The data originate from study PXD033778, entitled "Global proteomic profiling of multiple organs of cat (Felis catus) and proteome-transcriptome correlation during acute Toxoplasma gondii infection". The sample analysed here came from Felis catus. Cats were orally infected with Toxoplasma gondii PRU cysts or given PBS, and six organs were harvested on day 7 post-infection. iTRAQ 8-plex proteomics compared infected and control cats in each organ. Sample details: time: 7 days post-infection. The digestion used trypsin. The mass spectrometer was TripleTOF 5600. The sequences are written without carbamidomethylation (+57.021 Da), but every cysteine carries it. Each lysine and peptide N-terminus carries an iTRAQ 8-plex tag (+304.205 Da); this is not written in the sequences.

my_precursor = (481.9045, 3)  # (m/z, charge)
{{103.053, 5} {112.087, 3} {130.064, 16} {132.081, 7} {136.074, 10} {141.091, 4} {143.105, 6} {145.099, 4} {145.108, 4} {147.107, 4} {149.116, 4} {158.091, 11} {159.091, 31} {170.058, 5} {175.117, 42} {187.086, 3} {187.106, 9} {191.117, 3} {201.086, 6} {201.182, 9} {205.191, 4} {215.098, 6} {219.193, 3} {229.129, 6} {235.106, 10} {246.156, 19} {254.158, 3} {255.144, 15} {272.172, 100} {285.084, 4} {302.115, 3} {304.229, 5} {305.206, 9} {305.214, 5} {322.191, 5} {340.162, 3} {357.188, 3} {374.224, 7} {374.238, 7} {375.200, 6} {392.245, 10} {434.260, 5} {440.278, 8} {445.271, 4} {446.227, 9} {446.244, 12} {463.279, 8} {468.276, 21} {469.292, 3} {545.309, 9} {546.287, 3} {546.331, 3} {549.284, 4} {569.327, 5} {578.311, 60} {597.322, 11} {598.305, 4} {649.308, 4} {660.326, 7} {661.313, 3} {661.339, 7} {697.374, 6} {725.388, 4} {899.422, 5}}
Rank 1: SADFANFDPR, probability 95%
Modifications: only the fixed ones
Mass error: -12.5 ppm
Cleavages seen: 6 of 9
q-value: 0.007
Protein: Carbonic anhydrase (CA2, A0ABI7XXQ5)
Protein positions: 175-184
Protein's organism: Felis catus
Marked peaks: 175.117 -> y1, 272.172 -> y2, 392.245 -> b1, 463.279 -> b2, 578.311 -> b3, 725.388 -> b4, 158.091 -> y1-NH3, 255.144 -> y2-NH3, 445.271 -> b2-H2O, 112.087 -> R-NH3 immonium, 305.214 -> cleaved tag